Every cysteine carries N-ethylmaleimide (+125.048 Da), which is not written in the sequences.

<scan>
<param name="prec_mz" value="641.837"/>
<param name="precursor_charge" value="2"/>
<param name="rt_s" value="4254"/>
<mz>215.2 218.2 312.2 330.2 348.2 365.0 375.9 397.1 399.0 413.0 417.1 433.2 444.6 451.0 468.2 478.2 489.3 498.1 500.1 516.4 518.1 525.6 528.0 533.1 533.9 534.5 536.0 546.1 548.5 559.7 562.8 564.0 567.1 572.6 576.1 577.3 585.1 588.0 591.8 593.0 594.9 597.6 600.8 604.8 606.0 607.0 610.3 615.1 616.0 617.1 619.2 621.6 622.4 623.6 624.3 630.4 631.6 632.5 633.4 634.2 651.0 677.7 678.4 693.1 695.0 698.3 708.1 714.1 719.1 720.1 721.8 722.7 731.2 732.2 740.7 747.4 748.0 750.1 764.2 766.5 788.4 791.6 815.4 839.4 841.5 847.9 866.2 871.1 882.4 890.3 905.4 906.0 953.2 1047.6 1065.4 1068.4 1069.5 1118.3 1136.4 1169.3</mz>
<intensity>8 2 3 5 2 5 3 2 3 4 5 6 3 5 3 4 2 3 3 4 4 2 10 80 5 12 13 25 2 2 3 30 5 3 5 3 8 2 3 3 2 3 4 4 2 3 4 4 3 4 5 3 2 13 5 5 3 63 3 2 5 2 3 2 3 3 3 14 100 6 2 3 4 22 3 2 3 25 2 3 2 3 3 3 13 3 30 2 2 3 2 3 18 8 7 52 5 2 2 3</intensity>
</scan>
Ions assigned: 365.0 = y3 +FAK, 533.1 = y5 +PA, 719.1 = y7 +SV, 866.2 = y8 +F, 953.2 = y9 +S, 1068.4 = y10 +D, 534.5 = y10^2, 585.1 = y11^2 +T, 417.1 = b4, 564.0 = b5 +F, 750.1 = b7 +SV, 1065.4 = b10 +PAF, 1136.4 = b11 +A, 399.0 = b4-18, 546.1 = b5-18, 732.2 = b7-18, 1118.3 = b11-18, 536.0 = a5, 720.1 = y7 iso1, 1069.5 = y10 iso1
Plausible peptides:
#1 ITDSFSVPAFAK, probability 99%
Chemical formula: C60H91N13O18; Calculated monoisotopic mass: 1281.6605 Da; Explained intensity: 56%; Backbone bonds with an ion: 9 of 11; Precursor neutral mass: 1281.659 Da; Order not fixed by the main ion series: S6-V7, P8-A9

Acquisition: Proteolysis: trypsin. Data were collected with CID fragmentation on Orbitrap Fusion Lumos. The fragment scans are low resolution (about ±0.5 m/z).